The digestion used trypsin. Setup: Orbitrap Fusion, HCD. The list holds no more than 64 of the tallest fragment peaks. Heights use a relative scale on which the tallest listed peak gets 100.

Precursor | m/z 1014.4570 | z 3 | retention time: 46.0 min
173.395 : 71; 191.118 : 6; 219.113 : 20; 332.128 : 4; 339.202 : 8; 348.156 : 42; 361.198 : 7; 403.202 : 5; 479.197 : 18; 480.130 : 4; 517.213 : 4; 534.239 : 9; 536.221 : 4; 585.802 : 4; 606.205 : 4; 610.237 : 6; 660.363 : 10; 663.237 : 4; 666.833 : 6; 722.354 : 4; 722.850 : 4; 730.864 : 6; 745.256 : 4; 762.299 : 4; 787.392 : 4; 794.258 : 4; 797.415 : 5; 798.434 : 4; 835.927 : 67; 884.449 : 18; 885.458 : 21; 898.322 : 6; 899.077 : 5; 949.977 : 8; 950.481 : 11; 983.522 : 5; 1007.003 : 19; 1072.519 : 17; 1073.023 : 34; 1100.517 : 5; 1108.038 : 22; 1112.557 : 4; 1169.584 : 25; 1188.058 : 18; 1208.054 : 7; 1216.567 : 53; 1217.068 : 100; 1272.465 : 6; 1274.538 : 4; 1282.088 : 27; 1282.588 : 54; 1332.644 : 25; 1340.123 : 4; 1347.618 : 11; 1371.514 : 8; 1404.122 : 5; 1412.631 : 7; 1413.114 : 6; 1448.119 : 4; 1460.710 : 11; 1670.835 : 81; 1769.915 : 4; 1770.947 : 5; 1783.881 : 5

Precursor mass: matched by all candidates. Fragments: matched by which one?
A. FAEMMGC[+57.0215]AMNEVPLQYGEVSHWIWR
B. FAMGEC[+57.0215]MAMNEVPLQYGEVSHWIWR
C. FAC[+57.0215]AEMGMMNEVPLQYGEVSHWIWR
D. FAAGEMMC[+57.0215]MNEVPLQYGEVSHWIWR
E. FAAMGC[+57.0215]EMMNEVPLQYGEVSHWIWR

A
Ion types: b and y; matched: 31 for A, 25 for B, 23 for C, 23 for D and 24 for E.

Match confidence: confident, 99%
Fragment matches: 191.118 a2 | 219.113 b2 | 332.128 int. AEM | 339.202 int. PLQ | 348.156 b3 | 361.198 y2 | 479.197 b4 | 610.237 b5 | 660.363 y4 | 666.833 y10++ | 722.354 y11-NH3++ | 722.850 y11-NH3++ M+1 | 730.864 y11++ | 787.392 y12++ | 797.415 y5 | 835.927 y13++ | 884.449 y6 | 885.458 y14++ | 898.322 b8 | 949.977 y15++ | 950.481 y15++ M+1 | 983.522 y7 | 1007.003 y16++ | 1072.519 y17++ | 1073.023 y17++ M+1 | 1108.038 y18++ | 1112.557 y8 | 1169.584 y9 | 1188.058 y19++ | 1208.054 y20-NH3++ | 1216.567 y20++ | 1217.068 y20++ M+1 | 1272.465 b11 | 1282.088 y21++ | 1282.588 y21++ M+1 | 1332.644 y10 | 1347.618 y22++ | 1371.514 b12 | 1460.710 y11 | 1670.835 y13 | 1769.915 y14